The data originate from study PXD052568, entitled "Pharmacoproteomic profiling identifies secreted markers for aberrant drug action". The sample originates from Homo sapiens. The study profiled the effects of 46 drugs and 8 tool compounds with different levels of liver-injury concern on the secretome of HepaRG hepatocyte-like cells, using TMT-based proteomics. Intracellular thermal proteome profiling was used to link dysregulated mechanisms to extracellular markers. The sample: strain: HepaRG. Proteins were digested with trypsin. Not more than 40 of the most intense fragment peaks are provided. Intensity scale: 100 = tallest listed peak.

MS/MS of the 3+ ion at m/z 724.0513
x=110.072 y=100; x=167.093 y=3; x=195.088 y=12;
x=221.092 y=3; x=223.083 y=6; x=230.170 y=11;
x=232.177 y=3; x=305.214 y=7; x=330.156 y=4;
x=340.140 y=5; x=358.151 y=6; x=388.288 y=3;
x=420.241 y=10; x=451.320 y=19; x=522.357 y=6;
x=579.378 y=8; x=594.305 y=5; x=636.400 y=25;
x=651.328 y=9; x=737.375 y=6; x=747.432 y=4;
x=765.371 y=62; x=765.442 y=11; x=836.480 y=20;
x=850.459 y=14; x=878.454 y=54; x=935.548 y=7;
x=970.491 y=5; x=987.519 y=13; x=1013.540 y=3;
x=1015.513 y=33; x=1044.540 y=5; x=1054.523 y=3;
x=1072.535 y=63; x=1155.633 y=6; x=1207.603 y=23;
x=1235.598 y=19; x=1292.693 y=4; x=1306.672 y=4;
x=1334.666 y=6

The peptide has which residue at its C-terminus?
Residue: lysine (K).

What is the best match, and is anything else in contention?
(tmtpro)-DSSGNLHGYVAEGGAK(tmtpro)
Conf.: confident

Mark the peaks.
H immonium 110.072, internal-HG-CO 167.093, internal-HG 195.088, internal-GY 221.092, whole tag 305.214, internal-HGY 358.151, b1+ 420.241, y1+ 451.320, y2+ 522.357, y3+ 579.378, b3+ 594.305, y4+ 636.400, b4+ 651.328, a5+ 737.375, y5-H2O+ 747.432, b5+ 765.371, y5+ 765.442, y6+ 836.480, a6+ 850.459, b6+ 878.454, y7+ 935.548, a7+ 987.519, b7+ 1015.513, a8+ 1044.540, b8-H2O+ 1054.523, b8+ 1072.535, y9+ 1155.633, a9+ 1207.603, b9+ 1235.598, y10+ 1292.693, a10+ 1306.672, b10+ 1334.666

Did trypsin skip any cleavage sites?
Count: 0.

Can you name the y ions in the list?
y1, y2, y3, y4, y5, y6, y7, y9 and y10.